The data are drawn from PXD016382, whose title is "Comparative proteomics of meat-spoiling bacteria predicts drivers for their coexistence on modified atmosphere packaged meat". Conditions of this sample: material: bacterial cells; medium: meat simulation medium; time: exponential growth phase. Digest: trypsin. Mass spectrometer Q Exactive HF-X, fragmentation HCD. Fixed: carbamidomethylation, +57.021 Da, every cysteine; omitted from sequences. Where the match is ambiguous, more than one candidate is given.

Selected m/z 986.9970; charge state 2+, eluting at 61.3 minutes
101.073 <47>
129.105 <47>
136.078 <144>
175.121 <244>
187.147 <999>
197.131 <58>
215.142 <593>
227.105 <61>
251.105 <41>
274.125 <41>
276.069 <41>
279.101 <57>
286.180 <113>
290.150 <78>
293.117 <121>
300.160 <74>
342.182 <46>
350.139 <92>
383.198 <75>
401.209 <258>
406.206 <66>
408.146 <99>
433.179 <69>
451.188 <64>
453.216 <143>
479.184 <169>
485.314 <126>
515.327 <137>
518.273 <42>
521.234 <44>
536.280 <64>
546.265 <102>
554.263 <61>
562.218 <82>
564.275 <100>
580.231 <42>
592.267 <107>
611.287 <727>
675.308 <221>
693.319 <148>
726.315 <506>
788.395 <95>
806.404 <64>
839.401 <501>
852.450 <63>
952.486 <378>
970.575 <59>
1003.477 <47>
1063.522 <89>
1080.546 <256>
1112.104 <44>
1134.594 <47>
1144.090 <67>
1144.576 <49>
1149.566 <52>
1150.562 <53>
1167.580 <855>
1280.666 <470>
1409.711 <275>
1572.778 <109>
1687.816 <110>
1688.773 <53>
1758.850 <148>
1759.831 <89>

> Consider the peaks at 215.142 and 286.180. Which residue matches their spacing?
Observed difference: 71.038. Matching residue: alanine (A). Residue mass: 71.037.

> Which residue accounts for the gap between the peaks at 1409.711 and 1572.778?
The gap comes to 163.067. The residue that fits is tyrosine (Y), residue mass 163.063.

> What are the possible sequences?
TIADYELSQLLDGTYDR (prob. 99%)

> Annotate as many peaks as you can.
101.073 [imm. Q], 136.078 [imm. Y], 175.121 [y1], 187.147 [a2], 197.131 [b2-H2O], 215.142 [b2], 251.105 [DY-CO internal], 279.101 [DY internal], 286.180 [b3], 290.150 [y2], 293.117 [YE internal], 300.160 [IAD internal], 350.139 [ADY internal], 383.198 [b4-H2O], 401.209 [b4], 406.206 [YEL internal], 408.146 [DYE internal], 453.216 [y3], 479.184 [ADYE internal], 521.234 [DYEL internal], 536.280 [a5], 546.265 [b5-H2O], 554.263 [y4], 564.275 [b5], 611.287 [y5], 675.308 [b6-H2O], 693.319 [b6], 726.315 [y6], 788.395 [b7-H2O], 806.404 [b7], 839.401 [y7], 952.486 [y8], 1063.522 [y9-NH3], 1080.546 [y9], 1149.566 [y10-H2O], 1150.562 [y10-NH3], 1167.580 [y10], 1280.666 [y11], 1409.711 [y12], 1572.778 [y13], 1687.816 [y14], 1758.850 [y15]

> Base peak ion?
That's a2 at m/z 187.147, in other words the first 2 residues (TI), charge 1+, minus CO.

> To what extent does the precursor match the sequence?
Calc. m/z 986.9786, error +18.7 ppm.

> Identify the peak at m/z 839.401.
That's y7 at m/z 839.401, in other words the last 7 residues (LDGTYDR), charge 1+.

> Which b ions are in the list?
b2, b3, b4, b5, b6 and b7.